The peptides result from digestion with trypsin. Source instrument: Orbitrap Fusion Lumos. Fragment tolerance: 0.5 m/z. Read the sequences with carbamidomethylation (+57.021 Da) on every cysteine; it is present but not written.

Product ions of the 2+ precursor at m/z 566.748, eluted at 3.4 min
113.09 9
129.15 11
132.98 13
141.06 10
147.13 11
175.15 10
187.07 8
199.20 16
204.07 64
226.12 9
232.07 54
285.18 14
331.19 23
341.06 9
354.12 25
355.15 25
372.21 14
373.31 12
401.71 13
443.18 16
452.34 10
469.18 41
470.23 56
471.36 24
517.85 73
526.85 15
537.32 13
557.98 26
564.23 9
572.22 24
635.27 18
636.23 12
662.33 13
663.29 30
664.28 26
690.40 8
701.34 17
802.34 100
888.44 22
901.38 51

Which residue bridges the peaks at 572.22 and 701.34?
The peaks are 129.12 apart, matching glutamate (E) with residue mass 129.04.

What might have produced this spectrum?
CAVTEEHMR
Chance of being right: 0.99

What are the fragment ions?
  132.98 a1
  175.15 y1
  204.07 a2
  232.07 b2
  331.19 b3
  401.71 y6++
  443.18 y3
  557.98 precursor-H2O++
  572.22 y4
  690.40 b6
  701.34 y5
  802.34 y6
  901.38 y7

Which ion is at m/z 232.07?
m/z 232.07 is labelled b2, which refers to the first 2 residues (CA), charge 1+.

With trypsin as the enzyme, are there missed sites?
No site was missed.

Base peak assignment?
The ion observed at m/z 802.34 is y6. It represents the last 6 residues (TEEHMR), charge 1+.

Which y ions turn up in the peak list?
y1, y3, y4, y5, y6 and y7.